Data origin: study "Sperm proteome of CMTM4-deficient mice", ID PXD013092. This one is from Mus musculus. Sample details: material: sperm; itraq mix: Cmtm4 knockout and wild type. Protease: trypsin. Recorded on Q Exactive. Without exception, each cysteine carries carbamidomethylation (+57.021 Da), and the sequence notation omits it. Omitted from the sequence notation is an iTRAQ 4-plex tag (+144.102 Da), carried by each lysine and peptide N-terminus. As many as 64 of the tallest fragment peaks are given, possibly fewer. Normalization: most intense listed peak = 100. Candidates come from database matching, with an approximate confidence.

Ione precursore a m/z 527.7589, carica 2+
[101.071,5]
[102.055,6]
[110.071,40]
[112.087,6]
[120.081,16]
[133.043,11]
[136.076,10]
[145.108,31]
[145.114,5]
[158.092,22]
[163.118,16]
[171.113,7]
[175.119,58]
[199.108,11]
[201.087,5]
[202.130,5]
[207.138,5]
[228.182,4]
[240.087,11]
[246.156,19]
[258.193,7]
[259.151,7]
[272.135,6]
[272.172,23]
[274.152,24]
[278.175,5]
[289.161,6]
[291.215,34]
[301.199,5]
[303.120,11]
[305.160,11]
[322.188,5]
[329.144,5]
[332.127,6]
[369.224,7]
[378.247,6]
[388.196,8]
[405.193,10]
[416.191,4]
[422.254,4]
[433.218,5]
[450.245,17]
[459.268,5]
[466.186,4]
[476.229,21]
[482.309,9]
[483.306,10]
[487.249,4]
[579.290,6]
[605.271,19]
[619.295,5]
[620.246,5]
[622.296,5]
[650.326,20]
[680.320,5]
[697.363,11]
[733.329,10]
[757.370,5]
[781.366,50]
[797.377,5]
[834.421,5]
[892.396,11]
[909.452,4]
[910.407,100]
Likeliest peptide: EMAEQFR
Est. probability: 99%
Mods: only the fixed ones
Formula: C42[13C]3H71N12[15N]O14S
Calculated mass: 1053.5035 Da
Explained intensity: 45%
Cleavages seen: 6 of 6
Protein's organism: Mus musculus
Observed mass: 1053.503 Da
Residues the ladder does not order: none
Fragment matches: 101.071 is immonium Q; 102.055 is immonium E; 112.087 is immonium R-NH3; 120.081 is immonium F; 145.108 is whole tag; 158.092 is y1-NH3; 175.119 is y1; 246.156 is a1; 274.152 is b1; 305.160 is y2-NH3; 322.188 is y2; 329.144 is int. AEQ; 332.127 is int. MAE; 405.193 is b2; 433.218 is y3-NH3; 450.245 is y3; 476.229 is b3; 579.290 is y4; 605.271 is b4; 650.326 is y5; 733.329 is b5; 781.366 is y6